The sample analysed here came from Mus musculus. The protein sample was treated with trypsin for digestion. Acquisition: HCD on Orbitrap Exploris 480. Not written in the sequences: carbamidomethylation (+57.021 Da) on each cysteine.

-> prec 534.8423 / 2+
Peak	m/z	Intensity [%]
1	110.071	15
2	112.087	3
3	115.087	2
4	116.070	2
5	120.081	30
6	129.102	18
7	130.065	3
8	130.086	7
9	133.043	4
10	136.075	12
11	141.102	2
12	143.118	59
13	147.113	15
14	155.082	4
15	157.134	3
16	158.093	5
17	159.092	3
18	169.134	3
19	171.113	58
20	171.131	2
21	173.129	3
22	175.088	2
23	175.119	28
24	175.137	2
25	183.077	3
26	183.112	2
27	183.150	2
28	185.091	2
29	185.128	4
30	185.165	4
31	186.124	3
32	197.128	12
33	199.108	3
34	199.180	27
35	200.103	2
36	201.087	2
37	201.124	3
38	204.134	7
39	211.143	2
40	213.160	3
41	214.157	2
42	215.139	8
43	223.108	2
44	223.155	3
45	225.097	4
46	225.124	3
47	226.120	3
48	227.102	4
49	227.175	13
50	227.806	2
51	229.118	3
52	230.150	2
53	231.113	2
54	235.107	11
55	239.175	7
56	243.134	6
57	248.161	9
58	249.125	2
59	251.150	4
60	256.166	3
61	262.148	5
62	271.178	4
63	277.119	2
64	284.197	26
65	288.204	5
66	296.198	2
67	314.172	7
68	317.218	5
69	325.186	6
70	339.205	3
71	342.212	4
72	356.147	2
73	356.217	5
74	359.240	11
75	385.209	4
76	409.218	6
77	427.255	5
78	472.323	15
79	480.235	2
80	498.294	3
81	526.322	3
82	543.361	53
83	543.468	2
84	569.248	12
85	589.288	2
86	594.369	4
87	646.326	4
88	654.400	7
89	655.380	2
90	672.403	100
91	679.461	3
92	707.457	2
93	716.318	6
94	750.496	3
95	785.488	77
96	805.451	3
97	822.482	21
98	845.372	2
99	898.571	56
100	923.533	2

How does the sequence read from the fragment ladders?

The precursor sits at m/z 534.8423 with charge 2+, so the neutral mass is 1067.670 Da.

y ladder from the C-terminus, baseline water + proton = 19.018:
y1 175.119: +156.101 = R
y2 288.204: +113.085 = L/I
y3 359.240: +71.036 = A
y4 472.323: +113.083 = L/I
y5 543.361: +71.038 = A
y6 672.403: +129.042 = E
y7 785.488: +113.085 = L/I
y8 898.571: +113.083 = L/I
MH+ exceeds the last y ion by 170.11, corresponding to a mass that would fit A + V, or G + L/I

Take a proton (1.007) as the start and read the b series from the N-terminus:
b2 171.113: +170.106 = a mass that would fit A + V, or G + L/I
b3 284.197: +113.084 = L/I
b5 526.322: +242.125 = a mass that would fit E + L/I, or K + N

From these steps alone: [170.106 Da]LLEALALR. L = Leu or Ile.

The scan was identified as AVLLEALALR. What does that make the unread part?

AV weighs 170.106, for the gap of 170.106.
The whole peptide comes to 1067.670 Da, against 1067.670 measured.

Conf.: 0.99
Annotated peaks:
m/z 175.12: y1
m/z 288.20: y2
m/z 359.24: y3
m/z 472.32: y4
m/z 543.36: y5
m/z 672.40: y6
m/z 785.49: y7
m/z 898.57: y8
m/z 171.11: b2
m/z 284.20: b3
m/z 526.32: b5
m/z 158.09: y1-17
m/z 271.18: y2-17
m/z 342.21: y3-17
m/z 655.38: y6-17
m/z 143.12: a2
m/z 157.13: int. AL-28
m/z 183.08: int. EA-18
m/z 185.13: int. AL
m/z 185.17: int. VL-28
m/z 199.18: int. LL-28
m/z 201.09: int. EA
m/z 213.16: int. VL
m/z 215.14: int. LE-28
m/z 225.12: int. LE-18
m/z 227.18: int. LL
m/z 243.13: int. LE
m/z 256.17: int. ALA
m/z 314.17: int. LEA
m/z 356.22: int. LLE
m/z 385.21: int. EALA
m/z 427.26: int. LLEA
m/z 112.09: Imm-R-17